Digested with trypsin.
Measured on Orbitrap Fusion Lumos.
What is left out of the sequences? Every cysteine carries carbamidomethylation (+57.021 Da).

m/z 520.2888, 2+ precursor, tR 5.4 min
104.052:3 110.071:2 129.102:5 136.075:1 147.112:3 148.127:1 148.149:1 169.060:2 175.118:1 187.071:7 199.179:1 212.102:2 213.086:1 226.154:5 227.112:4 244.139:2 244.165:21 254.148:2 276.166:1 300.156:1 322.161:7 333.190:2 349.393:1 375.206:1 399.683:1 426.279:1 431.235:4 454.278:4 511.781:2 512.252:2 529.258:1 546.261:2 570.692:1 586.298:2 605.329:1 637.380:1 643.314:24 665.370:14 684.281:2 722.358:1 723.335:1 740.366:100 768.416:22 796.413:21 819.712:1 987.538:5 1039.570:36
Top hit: SRPLPNMPK
P(correct): 99%
Modified residues: none | Molecular formula: C45H78N14O12S | Calculated monoisotopic mass: 1038.5644 Da | Precursor error: -1.3 ppm | Share of listed intensity explained: 46% | Cleavages seen: 6 of 8 | Observed mass: 1038.563 Da | Order taken from the database: S1-R2, P3-L4
Labelled peaks: imm. M 104.052, y1-18 129.102, y1 147.112, y2-18 226.154, b2-17 227.112, b2 244.139, y2 244.165, b5^2 276.166, b6^2 333.190, y3 375.206, a4 426.279, b4 454.278, precursor-17^2 511.781, y5 586.298, a6 637.380, b6 665.370, a7 768.416, b7 796.413, precursor 1039.570